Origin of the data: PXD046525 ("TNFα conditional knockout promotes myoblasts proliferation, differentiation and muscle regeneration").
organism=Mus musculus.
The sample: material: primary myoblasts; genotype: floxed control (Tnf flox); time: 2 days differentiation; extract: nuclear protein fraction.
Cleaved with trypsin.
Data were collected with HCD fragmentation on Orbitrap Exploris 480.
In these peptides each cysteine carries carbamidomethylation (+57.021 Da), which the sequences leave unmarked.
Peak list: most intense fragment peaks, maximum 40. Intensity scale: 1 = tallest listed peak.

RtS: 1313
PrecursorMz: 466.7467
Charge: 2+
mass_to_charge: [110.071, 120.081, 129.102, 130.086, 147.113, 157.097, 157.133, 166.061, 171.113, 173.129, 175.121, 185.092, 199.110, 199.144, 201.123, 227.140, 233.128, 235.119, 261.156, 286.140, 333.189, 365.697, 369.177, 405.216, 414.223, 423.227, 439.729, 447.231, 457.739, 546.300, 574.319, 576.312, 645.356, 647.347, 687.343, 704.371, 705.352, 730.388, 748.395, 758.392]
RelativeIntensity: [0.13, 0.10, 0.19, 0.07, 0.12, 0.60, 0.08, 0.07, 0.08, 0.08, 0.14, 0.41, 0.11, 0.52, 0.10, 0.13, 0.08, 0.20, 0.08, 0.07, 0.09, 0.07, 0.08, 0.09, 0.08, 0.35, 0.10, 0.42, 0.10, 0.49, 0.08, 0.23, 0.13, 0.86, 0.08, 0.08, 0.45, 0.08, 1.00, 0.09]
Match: SPTTVNTGR
Estimated probability: 99%
Modified residues: none
Elemental formula: C37H65N13O15
Theoretical neutral mass: 931.4723 Da
Precursor mass error: +7.0 ppm
Share of listed intensity explained: 63%
Source protein: Protein transport protein Sec61 subunit alpha isoform 1 (Sec61a1, P61620)
Residues: 197-205
Protein's organism: Mus musculus
Neutral mass: 931.479 Da
Peptide ends: one end was not made by the enzyme
Order not fixed by the main ion series: T7-G8
Peaks accounted for: 157.097: a2, 171.113: int(PT-CO), 173.129: int(TV-CO), 175.121: y1, 185.092: b2, 199.110: int(PT), 201.123: int(TV), 286.140: b3, 333.189: y3, 365.697: y7-H2O++, 369.177: b4-H2O, 414.223: y8-H2O++, 423.227: y8++, 447.231: y4, 457.739: parent-H2O++, 546.300: y5, 647.347: y6, 730.388: y7-H2O, 748.395: y7